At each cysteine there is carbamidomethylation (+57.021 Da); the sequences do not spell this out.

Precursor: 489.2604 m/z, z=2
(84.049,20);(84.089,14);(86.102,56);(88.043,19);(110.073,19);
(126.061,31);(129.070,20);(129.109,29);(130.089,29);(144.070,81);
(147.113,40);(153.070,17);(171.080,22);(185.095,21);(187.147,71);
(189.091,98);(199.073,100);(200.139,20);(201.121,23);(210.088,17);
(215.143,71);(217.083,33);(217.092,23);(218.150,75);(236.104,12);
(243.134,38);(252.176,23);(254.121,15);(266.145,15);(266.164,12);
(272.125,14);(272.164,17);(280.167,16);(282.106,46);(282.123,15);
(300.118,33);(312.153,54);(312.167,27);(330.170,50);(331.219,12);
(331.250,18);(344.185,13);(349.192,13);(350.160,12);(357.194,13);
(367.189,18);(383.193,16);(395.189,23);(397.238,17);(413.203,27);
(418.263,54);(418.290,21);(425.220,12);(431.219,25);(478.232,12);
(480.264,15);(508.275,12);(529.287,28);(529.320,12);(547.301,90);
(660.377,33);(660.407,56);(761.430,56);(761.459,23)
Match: DTTLESLAK (about even); alternatively DTTIESLAK (about even)
Measured neutral mass: 976.506 Da
Marked peaks (top candidate): y1 147.113 | b2-H2O 199.073 | y2-H2O 200.139 | y2-NH3 201.121 | b2 217.083 | y2 218.150 | b3-H2O 300.118 | b4-H2O 413.203 | y4 418.263 | b4 431.219 | parent-H2O++ 480.264 | y5 547.301 | y7 761.430

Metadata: Sample details: organism: Helicobacter pylori. Protein digestion was performed with trypsin.